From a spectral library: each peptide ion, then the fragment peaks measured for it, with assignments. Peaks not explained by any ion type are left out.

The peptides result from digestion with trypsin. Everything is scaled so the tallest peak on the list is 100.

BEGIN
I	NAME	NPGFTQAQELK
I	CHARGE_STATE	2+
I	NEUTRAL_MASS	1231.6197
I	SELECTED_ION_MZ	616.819
mz|RelativeIntensity|label
371.240|100|y3-H2O
252.103|82|b3-NH3
260.201|80|y2
964.508|77|y8
212.110|58|b2
517.309|54|y4
699.371|54|y6-NH3
817.451|49|y7
1021.545|45|y9
559.802|36|y10^2
END
Confidence in the match: 99%

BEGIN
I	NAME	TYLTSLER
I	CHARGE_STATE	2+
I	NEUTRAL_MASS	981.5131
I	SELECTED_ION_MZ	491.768
mz|RelativeIntensity|label
718.400|100|y6
605.325|50|y5
265.122|28|b2
700.412|11|y6-H2O
400.227|10|y3-NH3
881.474|10|y7
417.241|8|y3
701.372|8|y6-NH3
504.271|6|y4
487.248|6|y4-NH3
587.310|5|y5-H2O
END
Confidence in the match: 99%